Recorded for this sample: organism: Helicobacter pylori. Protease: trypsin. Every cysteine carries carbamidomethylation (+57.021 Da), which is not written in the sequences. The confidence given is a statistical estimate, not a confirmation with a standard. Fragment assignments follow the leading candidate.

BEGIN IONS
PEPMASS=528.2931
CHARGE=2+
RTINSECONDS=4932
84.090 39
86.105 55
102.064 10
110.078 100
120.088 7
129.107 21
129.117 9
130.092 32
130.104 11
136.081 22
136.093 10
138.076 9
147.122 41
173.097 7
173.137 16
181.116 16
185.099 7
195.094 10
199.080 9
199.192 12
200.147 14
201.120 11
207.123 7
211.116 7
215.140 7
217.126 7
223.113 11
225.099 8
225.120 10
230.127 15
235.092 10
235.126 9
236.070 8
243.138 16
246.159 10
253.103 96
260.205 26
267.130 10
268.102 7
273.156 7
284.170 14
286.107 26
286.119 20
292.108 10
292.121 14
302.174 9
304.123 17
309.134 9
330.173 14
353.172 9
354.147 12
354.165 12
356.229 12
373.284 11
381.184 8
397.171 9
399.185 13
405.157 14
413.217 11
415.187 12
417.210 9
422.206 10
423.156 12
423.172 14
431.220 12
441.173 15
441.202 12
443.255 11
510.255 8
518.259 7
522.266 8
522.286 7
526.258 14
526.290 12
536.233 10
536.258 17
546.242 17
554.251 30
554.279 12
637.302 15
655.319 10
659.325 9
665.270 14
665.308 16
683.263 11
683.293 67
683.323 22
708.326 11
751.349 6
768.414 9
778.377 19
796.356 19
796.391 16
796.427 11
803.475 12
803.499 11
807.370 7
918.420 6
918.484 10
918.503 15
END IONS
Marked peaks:
| m/z | ion |
|---|---|
| 373.284 | y3 |
| 803.499 | y7 |
| 918.503 | y8 |
| 354.147 | b3 |
| 441.173 | b4 |
| 554.251 | b5 |
| 683.293 | b6 |
| 796.391 | b7 |
| 423.156 | b4-18 |
| 778.377 | b7-18 |
| 225.099 | a2 |
Candidate sequences:
  HDTSLELLK - 90%
Modifications: none; Matched intensity: 14%; Backbone bonds with an ion: 7 of 8; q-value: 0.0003; Protein match: Hydroxyethylthiazole kinase (thiM, O25516); Protein positions: 97-105; Stretches of unproven order: L8-K9